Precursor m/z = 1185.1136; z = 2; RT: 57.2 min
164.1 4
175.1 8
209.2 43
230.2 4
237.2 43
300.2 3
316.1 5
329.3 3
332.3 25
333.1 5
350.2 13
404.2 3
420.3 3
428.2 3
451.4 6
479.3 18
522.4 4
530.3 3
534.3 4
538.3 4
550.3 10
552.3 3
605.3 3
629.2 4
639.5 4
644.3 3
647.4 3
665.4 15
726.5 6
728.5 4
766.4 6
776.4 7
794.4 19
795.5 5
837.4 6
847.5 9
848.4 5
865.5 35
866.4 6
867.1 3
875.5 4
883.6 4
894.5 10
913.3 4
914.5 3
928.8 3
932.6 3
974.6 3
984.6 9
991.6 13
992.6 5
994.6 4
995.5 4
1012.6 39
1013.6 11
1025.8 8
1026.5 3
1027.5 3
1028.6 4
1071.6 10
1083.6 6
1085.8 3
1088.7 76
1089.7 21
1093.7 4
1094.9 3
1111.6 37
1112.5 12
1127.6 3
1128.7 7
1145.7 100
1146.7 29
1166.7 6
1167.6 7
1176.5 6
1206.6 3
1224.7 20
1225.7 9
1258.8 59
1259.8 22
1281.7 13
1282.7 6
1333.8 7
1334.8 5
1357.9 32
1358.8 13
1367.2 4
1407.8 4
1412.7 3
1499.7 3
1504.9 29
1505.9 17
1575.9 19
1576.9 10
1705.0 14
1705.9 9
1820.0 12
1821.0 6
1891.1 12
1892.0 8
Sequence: HVLEADEAFVLGPPPASTSYLR [confident]
Modified residues: none
Formula: C108H165N27O33
Mass error: +2.7 ppm
Matched intensity: 86%
Cleavages seen: 17 of 21
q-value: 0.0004
Matched peaks:
y1 +R	175.1
y4 +SYL	538.3
y5 +T	639.5
y6 +S	726.5
y8 +PA	894.5
y9 +P	991.6
y10 +P	1088.7
y11 +G	1145.7
y12 +L	1258.8
y13 +V	1357.9
y14 +F	1504.9
y15 +A	1575.9
y16 +E	1705.0
y17 +D	1820.0
y18 +A	1891.1
b2 +HV	237.2
b3 +L	350.2
b4 +E	479.3
b5 +A	550.3
b6 +D	665.4
b7 +E	794.4
b8 +A	865.5
b9 +F	1012.6
b10 +V	1111.6
b11 +L	1224.7
b12 +G	1281.7
y9-NH3	974.6
y10-NH3	1071.6
y11-H2O	1127.6
y11-NH3	1128.7
b3-H2O	332.3
b6-H2O	647.4
b7-H2O	776.4
b8-H2O	847.5
b9-H2O	994.6
b10-H2O	1093.7
b11-H2O	1206.6
a2	209.2
a5	522.4
a7	766.4
a9	984.6
a10	1083.6
b7+i	795.5
b8+i	866.4
y9+i	992.6
b9+i	1013.6
y10+i	1089.7
b10-H2O+i	1094.9
b10+i	1112.5
y11+i	1146.7
b11+i	1225.7
y12+i	1259.8
b12+i	1282.7
y13+i	1358.8
y14+i	1505.9
y15+i	1576.9
y16+i	1705.9
y17+i	1821.0
y18+i	1892.0

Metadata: Sample from Trypanosoma brucei. Sample conditions: strain: procyclic form 29-13; material: mitochondrial extract; extract: streptavidin pulldown of biotinylated proteins; genotype: RESC8-TurboID, RESC14 RNAi. Protease used: trypsin. Instrument used: Orbitrap Fusion Lumos. Fragmentation used: HCD. Expect fragment mass errors of up to 0.5 m/z.